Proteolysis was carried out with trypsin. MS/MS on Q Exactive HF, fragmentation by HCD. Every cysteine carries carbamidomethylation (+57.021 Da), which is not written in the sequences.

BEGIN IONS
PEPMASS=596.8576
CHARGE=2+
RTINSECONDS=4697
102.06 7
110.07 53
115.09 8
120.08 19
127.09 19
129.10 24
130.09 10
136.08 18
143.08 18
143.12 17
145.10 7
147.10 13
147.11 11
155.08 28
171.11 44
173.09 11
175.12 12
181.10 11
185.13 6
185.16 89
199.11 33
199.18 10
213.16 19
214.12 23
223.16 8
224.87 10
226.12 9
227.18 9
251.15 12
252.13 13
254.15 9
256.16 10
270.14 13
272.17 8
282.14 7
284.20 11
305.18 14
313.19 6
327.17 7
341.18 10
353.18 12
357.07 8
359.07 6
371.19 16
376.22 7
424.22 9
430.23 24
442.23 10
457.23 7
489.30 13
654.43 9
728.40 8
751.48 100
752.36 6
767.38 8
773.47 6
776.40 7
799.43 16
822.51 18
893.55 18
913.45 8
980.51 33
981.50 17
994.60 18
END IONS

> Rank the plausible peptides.
TPTAAPGVILPR
Certainty: secure, 99%

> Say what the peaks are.
175.12 -> y1+, 272.17 -> y2+, 654.43 -> y6+, 751.48 -> y7+, 822.51 -> y8+, 893.55 -> y9+, 994.60 -> y10+, 199.11 -> b2+, 371.19 -> b4+, 442.23 -> b5+, 181.10 -> b2-H2O+, 282.14 -> b3-H2O+, 353.18 -> b4-H2O+, 424.22 -> b5-H2O+, 171.11 -> a2+, 226.12 -> internal APG, 252.13 -> internal PTA-H2O, 254.15 -> internal PGV, 270.14 -> internal PTA, 341.18 -> internal PTAA
Probably mixed in: IVGGVYDLATGK (2+, m/z 596.83): 147.11 -> y1+, 213.16 -> b2+, 305.18 -> y3+, 376.22 -> y4+, 489.30 -> y5+, 980.51 -> y10+